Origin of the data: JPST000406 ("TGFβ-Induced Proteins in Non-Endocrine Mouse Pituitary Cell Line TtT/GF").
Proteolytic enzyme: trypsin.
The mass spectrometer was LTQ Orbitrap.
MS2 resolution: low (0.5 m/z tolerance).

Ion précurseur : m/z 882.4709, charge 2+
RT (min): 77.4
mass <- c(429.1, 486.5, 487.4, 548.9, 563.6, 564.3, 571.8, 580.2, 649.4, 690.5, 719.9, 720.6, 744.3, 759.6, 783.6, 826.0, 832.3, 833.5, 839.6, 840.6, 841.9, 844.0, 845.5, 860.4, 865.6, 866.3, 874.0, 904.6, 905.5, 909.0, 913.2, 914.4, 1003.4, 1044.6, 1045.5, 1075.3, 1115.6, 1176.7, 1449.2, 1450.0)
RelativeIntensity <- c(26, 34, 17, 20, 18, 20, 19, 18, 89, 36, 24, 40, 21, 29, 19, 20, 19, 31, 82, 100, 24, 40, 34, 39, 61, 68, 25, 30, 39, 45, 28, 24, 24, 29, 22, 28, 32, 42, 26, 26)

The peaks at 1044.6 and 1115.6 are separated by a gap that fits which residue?
Gap of 71.0 observed, consistent with residue mass 71.0 for alanine (A).

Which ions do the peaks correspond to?
429.1: y3, 486.5: y4, 649.4: y5, 720.6: y6, 833.5: y7, 904.6: y8, 1003.4: y9, 826.0: y15²⁺, 690.5: b6, 860.4: b8, 1044.6: b10, 1115.6: b11, 744.3: b7-NH3, 1045.5: b10 M+1

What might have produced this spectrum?
#1 LMNETTAVALAYGIYK(+6.02) | very high

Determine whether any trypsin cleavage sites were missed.
None.

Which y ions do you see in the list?
y3, y4, y5, y6, y7, y8, y9 and y15.